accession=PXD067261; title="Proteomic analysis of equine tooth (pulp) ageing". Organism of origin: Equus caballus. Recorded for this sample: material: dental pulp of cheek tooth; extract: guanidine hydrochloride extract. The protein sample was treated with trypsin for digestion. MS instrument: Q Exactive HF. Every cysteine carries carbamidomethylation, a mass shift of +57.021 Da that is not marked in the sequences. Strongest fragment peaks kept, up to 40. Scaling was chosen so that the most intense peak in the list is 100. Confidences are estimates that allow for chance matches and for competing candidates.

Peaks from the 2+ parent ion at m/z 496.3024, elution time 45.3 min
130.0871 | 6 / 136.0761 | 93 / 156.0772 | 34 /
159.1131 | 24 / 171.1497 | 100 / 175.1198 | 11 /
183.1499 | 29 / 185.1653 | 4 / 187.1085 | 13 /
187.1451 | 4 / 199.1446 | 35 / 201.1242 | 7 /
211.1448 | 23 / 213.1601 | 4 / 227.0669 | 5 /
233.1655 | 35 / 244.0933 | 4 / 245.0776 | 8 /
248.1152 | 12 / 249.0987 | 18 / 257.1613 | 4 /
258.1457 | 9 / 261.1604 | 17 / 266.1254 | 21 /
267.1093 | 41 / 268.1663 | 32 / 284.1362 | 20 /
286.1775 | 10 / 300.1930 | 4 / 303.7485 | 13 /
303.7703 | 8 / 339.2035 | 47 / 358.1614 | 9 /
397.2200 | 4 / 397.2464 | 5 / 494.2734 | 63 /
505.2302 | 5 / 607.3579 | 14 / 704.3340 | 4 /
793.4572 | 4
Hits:
  VVSVLPIQH - high, 99%
PTMs: none | Calculated mass: 990.5862 Da | Explained intensity: 66% | Protein match: Immunoglobulin heavy constant mu (IGHM, H9GZQ9) | Position in protein: 309-317 | Specificity: one end was not made by the enzyme | Order not shown by the fragments: none
Fragment ions: 156.08 is y1, 159.11 is VS-CO internal, 171.15 is a2, 183.15 is LP-CO internal, 185.17 is VL-CO internal, 187.11 is VS internal, 199.14 is b2, 211.14 is LP internal, 213.16 is VL internal, 266.13 is y2-H2O, 267.11 is y2-NH3, 268.17 is b3-H2O, 284.14 is y2, 286.18 is b3, 300.19 is SVL internal, 339.20 is PIQ internal, 397.22 is y3, 397.25 is SVLP internal, 494.27 is y4, 607.36 is y5, 793.46 is y7